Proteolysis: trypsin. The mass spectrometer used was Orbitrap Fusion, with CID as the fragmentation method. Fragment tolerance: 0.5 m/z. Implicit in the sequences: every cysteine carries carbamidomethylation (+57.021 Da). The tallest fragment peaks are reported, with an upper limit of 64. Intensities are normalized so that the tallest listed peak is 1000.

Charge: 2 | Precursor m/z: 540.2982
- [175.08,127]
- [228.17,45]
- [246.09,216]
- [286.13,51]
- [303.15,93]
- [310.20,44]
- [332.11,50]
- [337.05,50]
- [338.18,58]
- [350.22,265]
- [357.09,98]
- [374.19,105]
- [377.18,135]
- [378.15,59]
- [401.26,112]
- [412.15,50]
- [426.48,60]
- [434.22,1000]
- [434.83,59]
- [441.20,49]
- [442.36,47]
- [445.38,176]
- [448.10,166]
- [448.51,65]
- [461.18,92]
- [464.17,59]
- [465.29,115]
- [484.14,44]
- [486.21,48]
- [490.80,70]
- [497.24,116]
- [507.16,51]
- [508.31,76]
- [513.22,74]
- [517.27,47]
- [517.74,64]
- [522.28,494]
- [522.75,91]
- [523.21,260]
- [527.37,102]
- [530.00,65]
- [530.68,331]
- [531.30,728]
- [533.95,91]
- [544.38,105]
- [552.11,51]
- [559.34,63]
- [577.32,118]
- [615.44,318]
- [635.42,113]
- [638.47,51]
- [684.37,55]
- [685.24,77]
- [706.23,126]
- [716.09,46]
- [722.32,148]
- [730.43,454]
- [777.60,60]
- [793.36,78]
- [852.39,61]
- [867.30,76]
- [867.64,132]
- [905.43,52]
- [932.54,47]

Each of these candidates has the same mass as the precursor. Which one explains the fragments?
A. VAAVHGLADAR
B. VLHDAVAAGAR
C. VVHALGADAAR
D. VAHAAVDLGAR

B, i.e. VLHDAVAAGAR.

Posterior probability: 99%
Annotation:
y(1) 175.08
y(2) 246.09
y(3) 303.15
y(4) 374.19
y(5) 445.38
y(6) 544.38
y(7) 615.44
y(8) 730.43
y(9) 867.64
y(9)++ 434.22
b(3) 350.22
b(4) 465.29
b(6) 635.42
b(7) 706.23
b(8) 777.60
b(10) 905.43
y(2)-H2O 228.17
y(3)-NH3 286.13
y(6)-NH3 527.37
b(3)-H2O 332.11
a(5) 508.31
precursor-H2O++ 531.30